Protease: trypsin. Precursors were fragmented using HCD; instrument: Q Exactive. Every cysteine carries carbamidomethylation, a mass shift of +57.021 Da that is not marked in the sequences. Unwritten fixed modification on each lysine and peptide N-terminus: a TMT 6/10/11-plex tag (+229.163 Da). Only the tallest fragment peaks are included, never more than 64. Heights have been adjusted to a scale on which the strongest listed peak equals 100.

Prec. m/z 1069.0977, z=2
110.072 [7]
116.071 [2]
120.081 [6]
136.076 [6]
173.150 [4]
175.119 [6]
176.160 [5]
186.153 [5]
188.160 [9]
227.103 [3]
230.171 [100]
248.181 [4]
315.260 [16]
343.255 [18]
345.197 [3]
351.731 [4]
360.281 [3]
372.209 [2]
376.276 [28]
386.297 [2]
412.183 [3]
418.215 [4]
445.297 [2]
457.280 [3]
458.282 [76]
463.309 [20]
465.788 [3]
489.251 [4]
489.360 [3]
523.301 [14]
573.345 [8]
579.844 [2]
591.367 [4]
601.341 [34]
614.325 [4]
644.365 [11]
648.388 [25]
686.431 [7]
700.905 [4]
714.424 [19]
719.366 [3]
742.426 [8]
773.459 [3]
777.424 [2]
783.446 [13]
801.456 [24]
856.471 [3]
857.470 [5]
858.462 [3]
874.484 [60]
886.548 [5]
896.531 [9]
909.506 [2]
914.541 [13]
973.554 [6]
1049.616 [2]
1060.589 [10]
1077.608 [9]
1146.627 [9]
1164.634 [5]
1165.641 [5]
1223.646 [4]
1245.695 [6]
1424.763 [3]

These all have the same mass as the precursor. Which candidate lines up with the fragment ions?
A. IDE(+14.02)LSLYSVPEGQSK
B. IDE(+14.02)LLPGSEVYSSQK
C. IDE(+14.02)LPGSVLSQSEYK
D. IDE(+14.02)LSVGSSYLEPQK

The answer is IDE(+14.02)LSLYSVPEGQSK, option A.

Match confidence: 0.90
Assignments: 136.076 -> Y immonium | 227.103 -> int. PE | 230.171 -> whole tag | 315.260 -> a1 | 343.255 -> b1 | 376.276 -> y1 | 412.183 -> int. PEGQ | 445.297 -> y2-H2O | 458.282 -> b2 | 463.309 -> y2 | 573.345 -> a3 | 591.367 -> y3 | 601.341 -> b3 | 648.388 -> y4 | 686.431 -> a4 | 714.424 -> b4 | 773.459 -> a5 | 777.424 -> y5 | 783.446 -> b5-H2O | 801.456 -> b5 | 856.471 -> y6-H2O | 874.484 -> y6 | 886.548 -> a6 | 896.531 -> b6-H2O | 914.541 -> b6 | 973.554 -> y7 | 1049.616 -> a7 | 1060.589 -> y8 | 1077.608 -> b7 | 1146.627 -> b8-H2O | 1164.634 -> b8 | 1165.641 -> b8 iso1 | 1223.646 -> y9 | 1245.695 -> b9-H2O